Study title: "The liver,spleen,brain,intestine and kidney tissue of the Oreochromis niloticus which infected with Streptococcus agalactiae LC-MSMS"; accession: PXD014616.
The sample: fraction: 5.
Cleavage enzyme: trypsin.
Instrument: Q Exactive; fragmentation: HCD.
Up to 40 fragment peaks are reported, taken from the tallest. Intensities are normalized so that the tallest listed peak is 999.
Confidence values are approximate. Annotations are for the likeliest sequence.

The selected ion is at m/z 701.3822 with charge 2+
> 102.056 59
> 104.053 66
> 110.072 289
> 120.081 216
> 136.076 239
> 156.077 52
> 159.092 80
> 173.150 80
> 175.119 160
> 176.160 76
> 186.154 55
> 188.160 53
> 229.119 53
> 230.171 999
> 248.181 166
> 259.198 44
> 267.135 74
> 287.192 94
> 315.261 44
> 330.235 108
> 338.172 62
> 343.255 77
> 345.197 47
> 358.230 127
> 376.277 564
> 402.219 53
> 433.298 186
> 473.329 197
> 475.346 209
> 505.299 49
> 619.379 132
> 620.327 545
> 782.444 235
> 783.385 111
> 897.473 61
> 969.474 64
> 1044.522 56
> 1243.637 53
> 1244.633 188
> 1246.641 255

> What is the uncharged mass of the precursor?
1400.750 Da, where the mass equals 2 times (m/z − 1.00728).

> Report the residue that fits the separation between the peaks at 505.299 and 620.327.
The gap is 115.028, which matches aspartate (D), residue mass 115.027.

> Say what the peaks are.
120.081 imm F, 136.076 imm Y, 159.092 imm W, 230.171 tag ion, 259.198 a1+, 287.192 b1+, 330.235 a2+, 358.230 b2+, 376.277 y1+, 433.298 y2+, 505.299 b3+, 619.379 y3+, 620.327 b4+, 782.444 y4+, 783.385 b5+, 897.473 y5+, 969.474 b6+

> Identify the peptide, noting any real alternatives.
[+229.1629]-GAFDYWGK[+229.1629] [high]

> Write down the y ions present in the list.
y1, y2, y3, y4 and y5.

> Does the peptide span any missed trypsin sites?
No.